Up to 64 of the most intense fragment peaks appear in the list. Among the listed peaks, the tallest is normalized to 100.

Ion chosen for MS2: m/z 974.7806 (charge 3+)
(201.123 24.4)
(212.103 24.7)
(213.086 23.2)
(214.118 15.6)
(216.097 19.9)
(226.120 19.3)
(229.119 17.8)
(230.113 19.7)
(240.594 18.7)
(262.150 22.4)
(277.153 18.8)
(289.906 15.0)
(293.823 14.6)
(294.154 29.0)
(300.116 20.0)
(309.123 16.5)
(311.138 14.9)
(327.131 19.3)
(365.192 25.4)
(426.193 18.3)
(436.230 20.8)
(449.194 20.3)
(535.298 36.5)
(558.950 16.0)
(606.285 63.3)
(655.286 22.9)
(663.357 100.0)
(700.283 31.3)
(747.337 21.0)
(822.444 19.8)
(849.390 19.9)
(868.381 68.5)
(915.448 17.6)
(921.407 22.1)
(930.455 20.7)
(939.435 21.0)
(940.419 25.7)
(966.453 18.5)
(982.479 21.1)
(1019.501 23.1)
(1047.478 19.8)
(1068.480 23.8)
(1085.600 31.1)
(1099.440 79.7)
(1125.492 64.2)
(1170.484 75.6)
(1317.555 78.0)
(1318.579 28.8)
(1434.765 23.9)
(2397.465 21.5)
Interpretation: [Carbamidomethyl]-VHAAVQPGSLDSESGIFAC[Carbamidomethyl]AFDQSESR
Certainty: long shot, 35%
Observed mass: 2921.320 Da
Annotated peaks: 262.150: y2 | 606.285: y5 | 868.381: y7 | 1099.440: y9 | 1170.484: y10 | 1317.555: y11 | 294.154: b2 | 365.192: b3 | 436.230: b4 | 535.298: b5 | 663.357: b6 | 921.407: y8-H2O | 201.123: SL internal | 216.097: QS internal | 226.120: QP internal | 229.119: LD internal

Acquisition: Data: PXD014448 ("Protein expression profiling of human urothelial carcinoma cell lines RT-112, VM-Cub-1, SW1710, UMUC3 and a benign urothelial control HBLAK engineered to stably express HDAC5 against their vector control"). Source species: Homo sapiens. Sample conditions: strain: UM-UC-3; material: cultured cells; genotype: HDAC5 overexpression (lentiviral); health: urothelial carcinoma; medium: DMEM GlutaMAX with 10% fetal calf serum. The peptides come from proteins digested with trypsin. Acquisition: HCD on Q Exactive.